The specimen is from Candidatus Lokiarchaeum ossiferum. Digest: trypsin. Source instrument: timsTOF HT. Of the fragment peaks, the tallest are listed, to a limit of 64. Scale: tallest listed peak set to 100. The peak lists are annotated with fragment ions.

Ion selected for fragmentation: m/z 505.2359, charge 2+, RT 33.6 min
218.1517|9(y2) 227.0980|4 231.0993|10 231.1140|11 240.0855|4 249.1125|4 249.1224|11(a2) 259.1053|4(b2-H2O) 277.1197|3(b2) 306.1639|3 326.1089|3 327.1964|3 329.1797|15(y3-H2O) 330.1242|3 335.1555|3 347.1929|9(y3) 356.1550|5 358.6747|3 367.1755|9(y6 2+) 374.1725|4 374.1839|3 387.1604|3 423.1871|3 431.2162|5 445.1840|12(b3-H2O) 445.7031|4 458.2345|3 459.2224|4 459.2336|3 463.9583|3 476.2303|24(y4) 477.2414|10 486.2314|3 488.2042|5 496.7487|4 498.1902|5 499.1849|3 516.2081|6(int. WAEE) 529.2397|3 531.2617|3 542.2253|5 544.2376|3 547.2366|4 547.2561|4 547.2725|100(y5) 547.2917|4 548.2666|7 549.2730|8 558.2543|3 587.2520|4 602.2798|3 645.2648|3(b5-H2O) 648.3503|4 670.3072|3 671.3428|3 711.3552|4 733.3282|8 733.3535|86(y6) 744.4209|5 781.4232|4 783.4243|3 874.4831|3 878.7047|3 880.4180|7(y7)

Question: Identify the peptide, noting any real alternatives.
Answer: EFWAEEAK (almost certain)

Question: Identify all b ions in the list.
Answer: b2.

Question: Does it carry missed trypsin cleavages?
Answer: Count: 0.